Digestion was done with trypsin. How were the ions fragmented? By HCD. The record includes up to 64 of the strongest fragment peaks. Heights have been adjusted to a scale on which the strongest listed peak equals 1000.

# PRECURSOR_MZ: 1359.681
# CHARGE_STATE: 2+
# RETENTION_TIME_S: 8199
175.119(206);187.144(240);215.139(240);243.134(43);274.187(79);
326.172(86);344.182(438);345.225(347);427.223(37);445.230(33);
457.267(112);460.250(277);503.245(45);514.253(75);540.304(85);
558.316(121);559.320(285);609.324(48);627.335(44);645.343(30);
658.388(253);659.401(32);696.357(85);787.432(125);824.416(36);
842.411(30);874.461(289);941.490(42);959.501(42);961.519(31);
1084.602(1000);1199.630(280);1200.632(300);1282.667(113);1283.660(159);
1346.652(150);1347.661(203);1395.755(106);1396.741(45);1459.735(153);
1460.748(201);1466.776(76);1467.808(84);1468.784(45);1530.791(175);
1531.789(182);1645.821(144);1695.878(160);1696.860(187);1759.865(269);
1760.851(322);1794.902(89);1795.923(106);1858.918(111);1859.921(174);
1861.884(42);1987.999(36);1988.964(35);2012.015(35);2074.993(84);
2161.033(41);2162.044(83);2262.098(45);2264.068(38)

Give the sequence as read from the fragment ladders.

For the precursor at m/z 1359.681 in charge state 2+, the neutral mass is 2717.347 Da.

With water plus a proton (19.018) as the starting point, the y ladder from the C-terminus reads:
y1 175.119: +156.101 = R
y2 274.187: +99.068 = V
y3 345.225: +71.038 = A
y4 460.250: +115.025 = D
y5 559.320: +99.070 = V
y6 658.388: +99.068 = V
y7 787.432: +129.044 = E
y8 874.461: +87.029 = S
y10 1084.602: +210.141 = a gap (could be L/I + P, in either order)
y11 1199.630: +115.028 = D
y12 1346.652: +147.022 = M(+15.99)
y13 1459.735: +113.083 = L/I
y14 1530.791: +71.056 = A
y15 1645.821: +115.030 = D
y16 1759.865: +114.044 = N
y17 1858.918: +99.053 = V
y? 2161.033: +302.115 = a gap that this step does not resolve
y? 2262.098: +101.065 = T
Final y -> MH+: 456.26 = a gap that this step does not resolve

b ladder, read from the N-terminal end, beginning with a proton (1.007):
b2 215.139: +214.132 = a gap (could be L/I + T, in either order)
b3 344.182: +129.043 = E
b4 457.267: +113.085 = L/I
b5 558.316: +101.049 = T
b6 645.343: +87.027 = S
b? 959.501: +314.158 = a gap (could be K + W, in either order)

From b 645.343, y 1858.918 and the neutral mass: 215.10 = a gap (could be N + T, or Q + S, in either order)

That gives {214.132}ELTS{215.10}VNDALM(ox)D{210.141}SEVVDAVR; these steps do not settle the rest. L stands for leucine or isoleucine, which have the same mass.

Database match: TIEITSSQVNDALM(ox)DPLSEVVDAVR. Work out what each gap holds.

214.132 = TI (calculated 214.132)
215.10 = SQ (calculated 215.091)
210.141 = PL (calculated 210.137)
Whole peptide: calculated 2717.343 Da, measured 2717.347.

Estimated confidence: confident
Assigned peaks: y1 = 175.119, y2 = 274.187, y3 = 345.225, y4 = 460.250, y5 = 559.320, y6 = 658.388, y7 = 787.432, y8 = 874.461, y10 = 1084.602, y11 = 1199.630, y12 = 1346.652, y13 = 1459.735, y14 = 1530.791, y15 = 1645.821, y16 = 1759.865, y17 = 1858.918, y20 = 2161.033, y21 = 2262.098, b2 = 215.139, b3 = 344.182, b4 = 457.267, b5 = 558.316, b6 = 645.343, b9 = 959.501, y12-CH4SO = 1282.667, y13-CH4SO = 1395.755, y14-CH4SO = 1466.776, b3-H2O = 326.172, b5-H2O = 540.304, b6-H2O = 627.335, b8-H2O = 842.411, b9-H2O = 941.490, a2 = 187.144, int(IE) = 243.134, y11 isotope = 1200.632, y12-CH4SO isotope = 1283.660, y12 isotope = 1347.661, y13 isotope = 1460.748, y14 isotope = 1531.789, y17 isotope = 1859.921, y20 isotope = 2162.044